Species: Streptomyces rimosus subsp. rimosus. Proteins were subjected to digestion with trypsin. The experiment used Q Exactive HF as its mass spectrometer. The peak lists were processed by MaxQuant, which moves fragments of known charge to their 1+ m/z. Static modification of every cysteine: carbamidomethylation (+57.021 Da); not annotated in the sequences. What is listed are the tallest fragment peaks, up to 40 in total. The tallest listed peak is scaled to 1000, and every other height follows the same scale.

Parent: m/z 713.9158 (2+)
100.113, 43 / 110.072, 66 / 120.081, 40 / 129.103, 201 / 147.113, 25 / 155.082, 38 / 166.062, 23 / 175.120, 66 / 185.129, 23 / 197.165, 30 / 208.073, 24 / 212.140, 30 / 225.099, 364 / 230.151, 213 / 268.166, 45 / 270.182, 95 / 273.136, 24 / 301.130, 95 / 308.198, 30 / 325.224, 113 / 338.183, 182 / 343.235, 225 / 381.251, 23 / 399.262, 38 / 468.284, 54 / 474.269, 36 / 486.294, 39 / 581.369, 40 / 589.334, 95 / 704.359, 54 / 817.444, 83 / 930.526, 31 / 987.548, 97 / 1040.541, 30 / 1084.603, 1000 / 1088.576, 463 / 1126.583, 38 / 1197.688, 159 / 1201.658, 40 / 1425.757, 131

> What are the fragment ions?
1084.603 y10, 343.235 b3, 230.151 b2, 1197.688 y11, 325.224 b3-H2O, 987.548 y9, 589.334 y5, 817.444 y7, 175.120 y1, 704.359 y6, 268.166 int(LPG), 155.082 int(PG), 930.526 y8, 212.140 b2-H2O, 381.251 int(LPGL), 185.129 int(AI)

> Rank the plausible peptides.
TKLPGLLDTEAIR
Match probability: 99%

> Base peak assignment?
The peak at m/z 1084.603 is assigned to y10, which represents the last 10 residues (PGLLDTEAIR), charge 1+.

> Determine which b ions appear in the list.
b2 and b3.